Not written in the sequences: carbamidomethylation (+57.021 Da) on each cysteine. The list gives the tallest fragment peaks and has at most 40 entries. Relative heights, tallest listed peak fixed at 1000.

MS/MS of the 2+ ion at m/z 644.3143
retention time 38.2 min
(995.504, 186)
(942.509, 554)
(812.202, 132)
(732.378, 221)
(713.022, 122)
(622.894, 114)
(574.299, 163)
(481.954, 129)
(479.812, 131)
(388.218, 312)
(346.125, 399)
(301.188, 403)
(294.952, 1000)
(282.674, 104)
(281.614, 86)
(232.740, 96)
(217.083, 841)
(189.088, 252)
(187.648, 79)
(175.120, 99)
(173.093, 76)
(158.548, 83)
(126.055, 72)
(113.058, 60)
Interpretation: SQ(+0.98)EPLSAWSPGK
Probability correct: 0.99
Other candidates: none found
Chemical formula: C57H86N14O20
Calculated monoisotopic mass: 1286.6143 Da
Precursor mass error: -0.2 ppm
Explained intensity: 55%
Backbone bonds with an ion: 6 of 11
Measured neutral mass: 1286.614 Da
Residues the ladder does not order: S1-Q2, P4-L5, S6-A7, P10-K12
Fragment assignments: 301.188 = y3 | 388.218 = y4 | 574.299 = y5 | 732.378 = y7 | 942.509 = y9 | 217.083 = b2 | 346.125 = b3 | 189.088 = a2

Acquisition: Species of origin: Homo sapiens. Digestion of the proteins employed trypsin. Fragmentation mode: HCD.